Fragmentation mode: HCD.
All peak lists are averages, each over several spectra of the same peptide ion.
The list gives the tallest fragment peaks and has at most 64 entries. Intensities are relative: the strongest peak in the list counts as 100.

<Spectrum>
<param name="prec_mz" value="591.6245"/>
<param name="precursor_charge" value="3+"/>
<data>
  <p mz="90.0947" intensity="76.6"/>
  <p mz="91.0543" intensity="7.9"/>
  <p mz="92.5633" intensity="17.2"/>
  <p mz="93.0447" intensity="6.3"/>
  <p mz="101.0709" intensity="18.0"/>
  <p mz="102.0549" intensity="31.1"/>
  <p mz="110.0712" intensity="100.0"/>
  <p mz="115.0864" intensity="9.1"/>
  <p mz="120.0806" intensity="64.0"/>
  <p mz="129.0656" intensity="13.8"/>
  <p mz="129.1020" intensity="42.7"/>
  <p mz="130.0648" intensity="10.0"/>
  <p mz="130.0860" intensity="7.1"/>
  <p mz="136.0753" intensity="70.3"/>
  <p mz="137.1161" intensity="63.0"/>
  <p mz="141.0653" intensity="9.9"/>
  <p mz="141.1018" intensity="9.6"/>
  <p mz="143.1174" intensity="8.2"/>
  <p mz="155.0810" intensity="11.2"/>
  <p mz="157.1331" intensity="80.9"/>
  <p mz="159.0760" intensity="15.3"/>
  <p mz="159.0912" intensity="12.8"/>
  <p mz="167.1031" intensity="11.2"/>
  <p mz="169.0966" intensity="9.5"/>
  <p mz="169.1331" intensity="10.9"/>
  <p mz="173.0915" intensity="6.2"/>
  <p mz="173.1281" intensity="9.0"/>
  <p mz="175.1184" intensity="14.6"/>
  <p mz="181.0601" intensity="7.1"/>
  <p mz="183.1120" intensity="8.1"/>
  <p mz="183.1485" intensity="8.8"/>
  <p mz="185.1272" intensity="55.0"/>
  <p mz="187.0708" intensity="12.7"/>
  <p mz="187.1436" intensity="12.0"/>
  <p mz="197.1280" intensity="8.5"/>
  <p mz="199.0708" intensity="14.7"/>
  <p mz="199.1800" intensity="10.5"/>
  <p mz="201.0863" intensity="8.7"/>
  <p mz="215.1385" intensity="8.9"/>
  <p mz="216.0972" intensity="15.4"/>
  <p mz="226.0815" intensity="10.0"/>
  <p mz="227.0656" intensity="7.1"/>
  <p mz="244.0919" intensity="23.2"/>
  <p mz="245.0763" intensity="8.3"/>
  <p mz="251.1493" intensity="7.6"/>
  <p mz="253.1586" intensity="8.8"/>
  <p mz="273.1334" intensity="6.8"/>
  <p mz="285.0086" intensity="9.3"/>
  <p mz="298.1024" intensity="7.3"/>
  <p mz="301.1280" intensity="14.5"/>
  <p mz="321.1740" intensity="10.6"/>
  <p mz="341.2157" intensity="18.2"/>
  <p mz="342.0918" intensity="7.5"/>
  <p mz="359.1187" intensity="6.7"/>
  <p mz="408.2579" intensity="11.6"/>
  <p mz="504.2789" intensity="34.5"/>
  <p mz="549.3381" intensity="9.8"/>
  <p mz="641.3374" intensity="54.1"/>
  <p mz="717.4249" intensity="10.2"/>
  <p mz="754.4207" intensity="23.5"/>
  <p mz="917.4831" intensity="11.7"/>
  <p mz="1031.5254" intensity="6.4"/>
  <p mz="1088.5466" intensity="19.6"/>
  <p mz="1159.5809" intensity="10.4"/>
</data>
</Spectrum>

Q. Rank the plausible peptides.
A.
1. AINEDAAGNYIHYGVR[+10.0083] (confident)

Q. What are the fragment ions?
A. 341.2157 -> y3; 504.2789 -> y4; 641.3374 -> y5; 321.1740 -> y5²⁺; 754.4207 -> y6; 917.4831 -> y7; 1031.5254 -> y8; 1088.5466 -> y9; 1159.5809 -> y10; 185.1272 -> b2; 157.1331 -> a2; 359.1187 -> internal NED; 102.0549 -> immonium E; 110.0712 -> immonium H; 136.0753 -> immonium Y

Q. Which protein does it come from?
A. Transketolase 1 (tktA, P27302), residues 395 to 410.

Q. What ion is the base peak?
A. m/z 110.0712 corresponds to immonium H, i.e. the immonium ion of histidine.

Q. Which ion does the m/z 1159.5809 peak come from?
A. Assignment for m/z 1159.5809: y10, i.e. the last 10 residues (AGNYIHYGVR), charge 1+.